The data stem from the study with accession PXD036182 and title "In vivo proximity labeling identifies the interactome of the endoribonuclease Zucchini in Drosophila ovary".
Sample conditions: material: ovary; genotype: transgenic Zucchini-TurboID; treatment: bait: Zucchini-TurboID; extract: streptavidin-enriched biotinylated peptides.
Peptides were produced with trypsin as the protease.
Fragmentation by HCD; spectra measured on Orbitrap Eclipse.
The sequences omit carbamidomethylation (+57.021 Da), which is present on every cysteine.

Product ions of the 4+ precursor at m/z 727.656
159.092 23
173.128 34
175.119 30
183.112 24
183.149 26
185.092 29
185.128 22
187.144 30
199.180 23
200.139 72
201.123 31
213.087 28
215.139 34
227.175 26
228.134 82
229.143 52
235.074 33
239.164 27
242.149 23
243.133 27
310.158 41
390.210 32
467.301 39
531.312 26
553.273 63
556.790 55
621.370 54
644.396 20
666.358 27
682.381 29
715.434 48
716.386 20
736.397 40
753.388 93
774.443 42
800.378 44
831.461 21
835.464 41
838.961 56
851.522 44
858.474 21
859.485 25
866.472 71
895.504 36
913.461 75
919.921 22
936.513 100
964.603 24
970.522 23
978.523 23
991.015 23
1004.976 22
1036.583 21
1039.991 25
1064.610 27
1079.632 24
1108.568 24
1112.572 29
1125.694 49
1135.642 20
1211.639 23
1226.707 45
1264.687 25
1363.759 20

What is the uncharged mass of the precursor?
By the relation M = (m/z − 1.00728) × 4, M is 2906.595 Da.

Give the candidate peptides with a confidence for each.
SM[+15.9949]VKKWQTLIEAIVEAKTVDGYLLR
Posterior probability: 0.99

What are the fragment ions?
159.092 [imm W] | 175.119 [y(1)] | 235.074 [b(2)] | 621.370 [y(5)] | 682.381 [y(12)++] | 716.386 [b(12)++] | 736.397 [y(6)] | 774.443 [y(14)++] | 835.464 [y(7)] | 838.961 [y(15)++] | 895.504 [y(16)++] | 936.513 [y(8)] | 1064.610 [y(9)] | 1135.642 [y(10)] | 1264.687 [y(11)] | 1363.759 [y(12)]

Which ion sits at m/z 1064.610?
The ion y(9) gives the peak at m/z 1064.610; it corresponds to the last 9 residues (KTVDGYLLR), charge 1+.